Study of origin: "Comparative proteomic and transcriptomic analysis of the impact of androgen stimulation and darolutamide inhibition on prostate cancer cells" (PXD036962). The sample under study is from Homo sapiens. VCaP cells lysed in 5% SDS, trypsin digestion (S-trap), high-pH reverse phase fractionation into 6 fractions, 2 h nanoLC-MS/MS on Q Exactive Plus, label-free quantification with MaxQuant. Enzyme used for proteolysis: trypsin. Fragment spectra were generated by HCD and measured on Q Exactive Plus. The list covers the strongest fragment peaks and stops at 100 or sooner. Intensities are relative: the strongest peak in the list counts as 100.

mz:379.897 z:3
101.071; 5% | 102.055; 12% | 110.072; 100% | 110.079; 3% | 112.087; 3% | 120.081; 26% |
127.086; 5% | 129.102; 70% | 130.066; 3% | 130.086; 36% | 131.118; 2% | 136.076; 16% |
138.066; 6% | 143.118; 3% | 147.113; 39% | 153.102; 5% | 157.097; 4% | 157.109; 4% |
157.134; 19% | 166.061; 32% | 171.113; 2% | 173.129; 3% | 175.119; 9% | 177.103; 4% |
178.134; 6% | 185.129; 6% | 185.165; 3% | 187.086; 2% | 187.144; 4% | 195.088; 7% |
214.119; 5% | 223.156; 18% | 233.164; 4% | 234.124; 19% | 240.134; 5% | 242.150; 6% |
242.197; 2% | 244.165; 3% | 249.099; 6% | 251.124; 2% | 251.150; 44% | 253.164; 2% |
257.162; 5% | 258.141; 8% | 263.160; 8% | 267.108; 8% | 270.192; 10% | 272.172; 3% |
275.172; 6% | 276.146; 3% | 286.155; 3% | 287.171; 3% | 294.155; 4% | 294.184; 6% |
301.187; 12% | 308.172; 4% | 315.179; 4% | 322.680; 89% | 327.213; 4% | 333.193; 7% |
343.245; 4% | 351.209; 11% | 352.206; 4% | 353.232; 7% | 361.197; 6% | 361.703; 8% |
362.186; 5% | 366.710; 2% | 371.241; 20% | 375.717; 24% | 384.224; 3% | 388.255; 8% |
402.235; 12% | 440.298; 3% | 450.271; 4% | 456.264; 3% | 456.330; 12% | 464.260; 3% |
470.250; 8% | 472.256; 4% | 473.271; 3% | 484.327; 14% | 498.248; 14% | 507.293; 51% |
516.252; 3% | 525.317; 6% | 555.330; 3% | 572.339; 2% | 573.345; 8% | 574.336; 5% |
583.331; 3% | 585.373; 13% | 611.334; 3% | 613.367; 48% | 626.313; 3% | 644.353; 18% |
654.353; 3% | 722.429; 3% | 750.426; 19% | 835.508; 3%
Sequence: RLTLEHIQK
P(correct): 0.99
Competing matches: none in contention
PTMs: none | Formula: C50H88N16O14 | Calculated monoisotopic mass: 1136.6666 Da | Explained intensity: 44% | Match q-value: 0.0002 | Protein: Serine/threonine-protein kinase BRSK2 (BRSK2, Q8IWQ3) | Protein positions: 258-266 | Protein's organism: Homo sapiens | Measured neutral mass: 1136.669 Da
Assigned peaks: 101.07 immonium Q; 102.06 immonium E; 110.07 immonium H; 112.09 immonium R-NH3; 127.09 b2-NH3++; 129.10 y1-H2O; 130.09 y1-NH3; 147.11 y1; 242.20 a2; 253.16 b2-NH3; 257.16 y2-H2O; 263.16 y4++; 270.19 b2; 275.17 y2; 343.25 a3; 353.23 b3-H2O; 366.71 b6-H2O++; 371.24 b3; 375.72 b6++; 384.22 y6++; 388.26 y3; 456.33 a4; 484.33 b4; 525.32 y4; 585.37 a5; 613.37 b5; 654.35 y5; 722.43 a6; 750.43 b6
Likely also present: ALVATPGK (2+), giving 185.13 b2; 301.19 y3; 402.24 y4; 473.27 y5; 572.34 y6